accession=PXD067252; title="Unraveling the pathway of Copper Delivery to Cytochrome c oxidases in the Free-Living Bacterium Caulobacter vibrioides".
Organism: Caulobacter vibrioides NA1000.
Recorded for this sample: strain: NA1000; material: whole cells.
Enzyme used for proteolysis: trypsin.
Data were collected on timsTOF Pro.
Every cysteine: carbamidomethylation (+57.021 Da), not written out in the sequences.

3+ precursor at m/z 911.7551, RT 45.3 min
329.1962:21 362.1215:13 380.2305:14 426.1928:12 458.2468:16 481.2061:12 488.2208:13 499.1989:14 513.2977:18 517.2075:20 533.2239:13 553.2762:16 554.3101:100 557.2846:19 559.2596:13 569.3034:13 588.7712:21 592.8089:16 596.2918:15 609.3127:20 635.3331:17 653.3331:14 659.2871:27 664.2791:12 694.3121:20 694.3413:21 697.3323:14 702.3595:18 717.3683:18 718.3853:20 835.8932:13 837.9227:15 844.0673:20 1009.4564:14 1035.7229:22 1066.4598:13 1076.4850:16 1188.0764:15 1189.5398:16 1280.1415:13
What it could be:
1. DQICAAFEQLEDEAPADLYPGAPGR	very likely, 90%
Elemental formula: C118H177N31O42S
Error: +1.7 ppm
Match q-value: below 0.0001
Protein: Oxygen-dependent coproporphyrinogen-III oxidase (hemF, B8GZX1)
Protein's organism: Caulobacter vibrioides
Neutral mass: 2732.243 Da
Residues whose order the peaks leave open: D1-C4, F7-Q9, L10-E13, P15-L18, P20-A22, P23-R25
Peak labels:
329.1962 21 y(3)
362.1215 13 ?
380.2305 14 ?
426.1928 12 ?
458.2468 16 ?
481.2061 12 ?
488.2208 13 ?
499.1989 14 b(4)-H2O
513.2977 18 ?
517.2075 20 b(4)
533.2239 13 ?
553.2762 16 ?
554.3101 100 y(6)
557.2846 19 y(11)++
559.2596 13 ?
569.3034 13 ?
588.7712 21 ?
592.8089 16 y(12)++
596.2918 15 ?
609.3127 20 ?
635.3331 17 ?
653.3331 14 ?
659.2871 27 b(6)
664.2791 12 ?
694.3121 20 ?
694.3413 21 ?
697.3323 14 ?
702.3595 18 ?
717.3683 18 y(7)
718.3853 20 ?
835.8932 13 y(16)++
837.9227 15 ?
844.0673 20 ?
1009.4564 14 ?
1035.7229 22 ?
1066.4598 13 ?
1076.4850 16 ?
1188.0764 15 ?
1189.5398 16 ?
1280.1415 13 ?